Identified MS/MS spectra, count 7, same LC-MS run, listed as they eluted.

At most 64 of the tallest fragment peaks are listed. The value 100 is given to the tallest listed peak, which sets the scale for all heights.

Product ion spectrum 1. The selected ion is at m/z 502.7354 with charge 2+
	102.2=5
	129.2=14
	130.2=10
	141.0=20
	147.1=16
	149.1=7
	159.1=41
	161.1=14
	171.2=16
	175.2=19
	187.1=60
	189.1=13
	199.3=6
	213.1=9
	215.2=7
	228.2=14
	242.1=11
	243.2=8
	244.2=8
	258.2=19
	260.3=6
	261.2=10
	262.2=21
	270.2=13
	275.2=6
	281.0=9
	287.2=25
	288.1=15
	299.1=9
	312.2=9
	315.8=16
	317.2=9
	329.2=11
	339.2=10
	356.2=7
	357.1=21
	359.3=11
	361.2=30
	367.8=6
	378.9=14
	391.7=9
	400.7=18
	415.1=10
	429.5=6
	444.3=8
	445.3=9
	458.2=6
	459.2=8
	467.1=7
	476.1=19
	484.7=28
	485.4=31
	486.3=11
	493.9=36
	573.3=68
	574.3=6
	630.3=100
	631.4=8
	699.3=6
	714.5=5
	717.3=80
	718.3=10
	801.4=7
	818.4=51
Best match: GETSGPDVSR
Posterior probability: 99%
Chemical formula: C39H65N13O18 | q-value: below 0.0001
Fragment ions:
ion	m/z
y(6)	630.3
y(7)	717.3
y(5)	573.3
b(2)	187.1
y(8)	818.4
a(2)	159.1
precursor-18^2+	493.9
y(3)	361.2
y(5)^2+	287.2
y(2)	262.2
b(4)-18	357.1
y(1)	175.2
y(6)^2+	315.8
b(3)-18	270.2
y(7)^2+	359.3
y(7) M+1	718.3
y(6) M+1	631.4
y(4)-17	459.2
y(8)-17	801.4
y(7)-18	699.3
y(4)-18	458.2
y(5) M+1	574.3

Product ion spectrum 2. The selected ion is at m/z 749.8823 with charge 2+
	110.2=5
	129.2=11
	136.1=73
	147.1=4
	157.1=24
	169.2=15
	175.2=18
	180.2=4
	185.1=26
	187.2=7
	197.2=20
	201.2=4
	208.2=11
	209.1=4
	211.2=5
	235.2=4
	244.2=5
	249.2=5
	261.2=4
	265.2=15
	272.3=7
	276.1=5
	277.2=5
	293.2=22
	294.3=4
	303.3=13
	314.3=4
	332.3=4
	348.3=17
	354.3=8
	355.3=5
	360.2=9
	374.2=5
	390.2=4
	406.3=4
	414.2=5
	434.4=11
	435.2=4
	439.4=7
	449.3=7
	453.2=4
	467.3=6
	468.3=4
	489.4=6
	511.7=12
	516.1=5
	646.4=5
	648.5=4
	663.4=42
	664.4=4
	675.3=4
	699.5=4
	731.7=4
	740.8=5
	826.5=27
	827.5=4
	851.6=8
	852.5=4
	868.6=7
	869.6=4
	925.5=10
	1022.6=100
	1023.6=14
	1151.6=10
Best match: ALYEPVYPLYDR
Posterior probability: 99%
Chemical formula: C72H103N15O20 | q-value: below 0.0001 | Species: Salmonella phage
Fragment ions:
ion	m/z
y(8)	1022.6
imm(Y)	136.1
y(5)	663.4
y(6)	826.5
b(2)	185.1
a(2) or y(1)-18	157.1
y(1)	175.2
b(3)	348.3
y(8) M+1	1023.6
y(9)	1151.6
y(7)	925.5
y(2)-18	272.3
a(4)	449.3
y(5)-17	646.4
y(3)	453.2
y(6) M+1	827.5
y(5) M+1	664.4

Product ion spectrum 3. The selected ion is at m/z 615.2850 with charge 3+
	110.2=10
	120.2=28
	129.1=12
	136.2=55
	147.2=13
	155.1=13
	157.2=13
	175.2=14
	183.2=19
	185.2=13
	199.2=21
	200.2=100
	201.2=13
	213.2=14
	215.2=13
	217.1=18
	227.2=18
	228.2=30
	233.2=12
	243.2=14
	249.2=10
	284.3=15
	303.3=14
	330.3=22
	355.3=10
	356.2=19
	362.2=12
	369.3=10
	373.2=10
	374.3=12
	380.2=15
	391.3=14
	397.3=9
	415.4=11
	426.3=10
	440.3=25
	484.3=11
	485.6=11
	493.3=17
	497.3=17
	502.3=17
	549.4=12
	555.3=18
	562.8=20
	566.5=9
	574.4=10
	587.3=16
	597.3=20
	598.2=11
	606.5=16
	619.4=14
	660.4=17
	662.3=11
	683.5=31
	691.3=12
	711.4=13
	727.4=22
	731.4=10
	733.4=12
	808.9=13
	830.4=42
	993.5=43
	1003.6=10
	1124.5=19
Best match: NLYSELMYFQDHAGR
Posterior probability: 99%
Chemical formula: C82H118N22O25S | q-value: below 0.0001 | Species: Salmonella phage
Fragment ions:
ion	m/z
a(2)	200.2
imm(Y)	136.2
y(8)	993.5
y(7)	830.4
y(6)	683.5
b(2)	228.2
imm(F)	120.2
y(4)	440.3
y(12)^2+	727.4
y(9)^2+	562.8
y(9)	1124.5
y(5)	555.3
y(8)^2+	497.3
y(1)	175.2
y(3)	303.3
y(10)^2+	619.4
b(3)	391.3
y(13)^2+	808.9
y(1)-18	157.2
b(3)-18	373.2
imm(H)	110.2
b(7)^2+	426.3

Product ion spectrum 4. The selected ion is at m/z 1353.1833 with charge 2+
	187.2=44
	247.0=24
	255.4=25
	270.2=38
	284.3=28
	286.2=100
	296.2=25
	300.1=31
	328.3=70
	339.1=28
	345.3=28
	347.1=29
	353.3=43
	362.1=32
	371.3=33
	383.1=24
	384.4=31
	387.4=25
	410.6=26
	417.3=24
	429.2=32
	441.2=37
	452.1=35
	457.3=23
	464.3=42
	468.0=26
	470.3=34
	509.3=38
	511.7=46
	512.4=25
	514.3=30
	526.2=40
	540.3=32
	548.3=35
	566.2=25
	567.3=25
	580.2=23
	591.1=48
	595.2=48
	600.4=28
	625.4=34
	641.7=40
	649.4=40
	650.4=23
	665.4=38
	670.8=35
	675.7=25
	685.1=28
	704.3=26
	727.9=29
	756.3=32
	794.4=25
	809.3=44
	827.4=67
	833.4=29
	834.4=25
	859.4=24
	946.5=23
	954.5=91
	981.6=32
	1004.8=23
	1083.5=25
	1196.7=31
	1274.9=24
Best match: SVVIDETTPAIGAGVVIEGTM[Oxidation]TGEGGTK
Posterior probability: 90%
Chemical formula: C114H193N29O44S | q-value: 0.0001 | Species: Salmonella phage
Fragment ions:
ion	m/z
b(3)	286.2
y(10)	954.5
b(8)-18	827.4
b(2)	187.2
y(7)	649.4
y(6)	548.3
b(6)-18	625.4
a(4)	371.3
y(21)^2+	981.6
y(4)	362.1
y(12)	1196.7
b(5)	514.3
y(4)-17	345.3
y(11)	1083.5

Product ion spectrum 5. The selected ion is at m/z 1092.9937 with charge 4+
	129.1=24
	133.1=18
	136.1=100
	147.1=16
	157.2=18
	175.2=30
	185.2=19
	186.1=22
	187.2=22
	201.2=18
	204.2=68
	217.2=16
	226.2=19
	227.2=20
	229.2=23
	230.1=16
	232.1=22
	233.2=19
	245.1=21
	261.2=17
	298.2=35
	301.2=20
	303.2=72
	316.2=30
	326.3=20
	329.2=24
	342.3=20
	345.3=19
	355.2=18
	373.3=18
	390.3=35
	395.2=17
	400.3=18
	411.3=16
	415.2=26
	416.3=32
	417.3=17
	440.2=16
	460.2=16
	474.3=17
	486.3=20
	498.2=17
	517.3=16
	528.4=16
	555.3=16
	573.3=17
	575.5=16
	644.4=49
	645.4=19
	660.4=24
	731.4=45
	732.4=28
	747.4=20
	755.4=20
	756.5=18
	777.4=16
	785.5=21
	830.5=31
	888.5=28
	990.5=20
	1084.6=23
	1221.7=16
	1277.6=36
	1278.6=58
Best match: VSIDTSSLQYENDDLM[Oxidation]RPDFNNDDYAIAC[Carbamidomethyl]C[Carbamidomethyl]VSPMIVGK
Posterior probability: 90%
Chemical formula: C184H286N48O67S4 | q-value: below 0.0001
Fragment ions:
ion	m/z
imm(Y)	136.1
y(3)	303.2
y(2)	204.2
y(6)	644.4
y(7)	731.4
y(4)	416.3
y(8)	830.5
b(4)	415.2
y(1)-18	129.1
y(2)-18	186.1
y(9)	990.5
y(6) M+1	645.4
b(5)-18	498.2
y(11)	1221.7
y(1)	147.1

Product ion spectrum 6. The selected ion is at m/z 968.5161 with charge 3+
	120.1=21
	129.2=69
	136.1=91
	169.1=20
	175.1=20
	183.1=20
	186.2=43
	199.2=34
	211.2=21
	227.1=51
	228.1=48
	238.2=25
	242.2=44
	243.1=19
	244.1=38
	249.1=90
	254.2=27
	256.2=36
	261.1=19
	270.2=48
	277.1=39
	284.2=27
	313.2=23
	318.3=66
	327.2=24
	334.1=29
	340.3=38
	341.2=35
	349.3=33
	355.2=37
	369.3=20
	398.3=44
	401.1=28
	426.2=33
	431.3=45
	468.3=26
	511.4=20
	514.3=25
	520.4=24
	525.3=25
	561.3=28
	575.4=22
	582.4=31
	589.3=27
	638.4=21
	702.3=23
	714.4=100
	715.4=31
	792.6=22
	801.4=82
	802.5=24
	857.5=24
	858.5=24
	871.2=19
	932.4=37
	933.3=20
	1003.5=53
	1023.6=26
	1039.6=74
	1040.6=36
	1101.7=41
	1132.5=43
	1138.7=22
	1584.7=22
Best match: LYGPTGIGVLYGKPELLEAMSPWLGGGK
Posterior probability: 99%
Chemical formula: C136H211N31O37S | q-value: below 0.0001
Fragment ions:
ion	m/z
y(7)	714.4
imm(Y)	136.1
a(2)	249.1
y(8)	801.4
y(1)-18	129.2
y(4)	318.3
y(10)	1003.5
y(5) or b(4)	431.3
y(11)	1132.5
y(2)-18	186.2
y(21)^2+	1101.7
b(2)	277.1
y(3)-17	244.1
y(9)	932.4
y(7) M+1	715.4
b(3)	334.1
a(6)	561.3
y(8)^2+	401.1
b(6)	589.3
y(19)^2+	1023.6
b(5)-18	514.3
y(8) M+1	802.5
b(9)	858.5
b(7)	702.3
y(15)	1584.7
y(9) M+1	933.3
y(3)	261.1

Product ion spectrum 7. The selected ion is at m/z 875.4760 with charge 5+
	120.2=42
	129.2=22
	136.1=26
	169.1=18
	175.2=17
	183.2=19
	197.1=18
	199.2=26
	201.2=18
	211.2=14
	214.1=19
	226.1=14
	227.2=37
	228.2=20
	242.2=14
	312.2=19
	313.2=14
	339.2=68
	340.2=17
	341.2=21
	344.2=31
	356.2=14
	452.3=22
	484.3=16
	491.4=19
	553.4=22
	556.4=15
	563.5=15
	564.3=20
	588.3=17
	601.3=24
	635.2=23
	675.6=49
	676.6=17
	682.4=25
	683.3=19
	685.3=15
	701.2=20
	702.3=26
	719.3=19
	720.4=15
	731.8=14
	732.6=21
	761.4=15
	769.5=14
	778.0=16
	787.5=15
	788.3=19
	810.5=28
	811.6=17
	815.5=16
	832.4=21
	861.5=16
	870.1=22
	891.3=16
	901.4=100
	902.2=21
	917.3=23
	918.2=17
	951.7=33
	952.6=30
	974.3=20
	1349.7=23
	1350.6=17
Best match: EAYNQLINPEPVM[Oxidation]FPTVADLNVTPLQLPVDIDKPILAIR
Posterior probability: 90%
Chemical formula: C200H322N48O59S | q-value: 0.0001 | Species: Salmonella phage
Fragment ions:
ion	m/z
y(16)^2+	901.4
y(12)^2+	675.6
imm(F)	120.2
y(17)^2+	951.7
y(7)	810.5
b(6)-17	702.3
imm(Y)	136.1
y(6)	682.4
y(12)	1349.7
b(7)	832.4
y(3)-18	341.2
b(6)-18	701.2
b(6)	719.3
b(2)	201.2
y(7) M+1	811.6
y(1)	175.2

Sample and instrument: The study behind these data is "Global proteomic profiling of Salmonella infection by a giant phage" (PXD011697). The sample was sourced from Salmonella phage SPN3US. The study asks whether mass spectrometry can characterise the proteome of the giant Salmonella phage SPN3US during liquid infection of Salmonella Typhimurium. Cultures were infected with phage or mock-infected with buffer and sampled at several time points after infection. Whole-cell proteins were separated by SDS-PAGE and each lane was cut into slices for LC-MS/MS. Sample conditions: material: cells; medium: M9CA medium with glucose. Protease used: trypsin. The mass spectrometer was Orbitrap Fusion Lumos. Fragment masses are of low resolution, good to about 0.5 m/z.